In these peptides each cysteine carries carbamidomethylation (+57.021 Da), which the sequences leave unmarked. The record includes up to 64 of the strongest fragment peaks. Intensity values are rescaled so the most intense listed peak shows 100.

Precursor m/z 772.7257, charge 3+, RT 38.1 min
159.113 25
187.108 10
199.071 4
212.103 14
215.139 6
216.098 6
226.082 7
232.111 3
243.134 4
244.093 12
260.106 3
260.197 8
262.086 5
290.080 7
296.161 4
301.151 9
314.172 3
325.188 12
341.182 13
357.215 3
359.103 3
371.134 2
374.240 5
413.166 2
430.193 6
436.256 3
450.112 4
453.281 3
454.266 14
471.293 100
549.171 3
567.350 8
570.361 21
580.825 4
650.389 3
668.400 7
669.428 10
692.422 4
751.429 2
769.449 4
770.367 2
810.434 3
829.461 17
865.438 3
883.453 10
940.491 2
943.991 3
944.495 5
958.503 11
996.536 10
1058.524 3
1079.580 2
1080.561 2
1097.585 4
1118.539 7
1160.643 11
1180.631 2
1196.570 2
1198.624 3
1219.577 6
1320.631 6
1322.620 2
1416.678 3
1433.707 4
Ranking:
* SVNEPDKLLTTCECVVPNLK (very high)
Modified residues: only the fixed ones | Chemical formula: C98H166N26O34S2 | Theoretical neutral mass: 2315.1501 Da | Precursor error: +2.2 ppm | Intensity explained: 87% | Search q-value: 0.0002 | Observed mass: 2315.155 Da
Fragment assignments:
159.113 25 a2
187.108 10 b2
199.071 4 ?
212.103 14 int PN
215.139 6 int LT
216.098 6 int NE-28
226.082 7 int NE-18
232.111 3 int CV-28
243.134 4 ?
244.093 12 int NE
260.106 3 int CV
260.197 8 y2
262.086 5 int TC
290.080 7 int CE
296.161 4 ?
301.151 9 b3
314.172 3 ?
325.188 12 int PNL
341.182 13 int PDK
357.215 3 y3-17
359.103 3 ?
371.134 2 ?
374.240 5 y3
413.166 2 b4-17
430.193 6 b4
436.256 3 ?
450.112 4 int CEC
453.281 3 y4-18
454.266 14 y4-17
471.293 100 y4
549.171 3 ?
567.350 8 int PDKLL
570.361 21 y5
580.825 4 ?
650.389 3 ?
668.400 7 int PDKLLT
669.428 10 y6
692.422 4 ?
751.429 2 ?
769.449 4 ?
770.367 2 b7
810.434 3 ?
829.461 17 y7
865.438 3 b8-18
883.453 10 b8
940.491 2 y8-18
943.991 3 y16^2+
944.495 5 y16^2+ iso1
958.503 11 y8
996.536 10 b9
1058.524 3 ?
1079.580 2 b10-18
1080.561 2 b10-17
1097.585 4 b10
1118.539 7 y9
1160.643 11 ?
1180.631 2 b11-18
1196.570 2 ?
1198.624 3 b11
1219.577 6 y10
1320.631 6 y11
1322.620 2 ?
1416.678 3 y12-17
1433.707 4 y12

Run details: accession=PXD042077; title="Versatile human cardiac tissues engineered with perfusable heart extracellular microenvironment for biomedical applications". Sample origin: Sus scrofa domesticus. The protease used was trypsin. Measured on Q Exactive HF (HCD).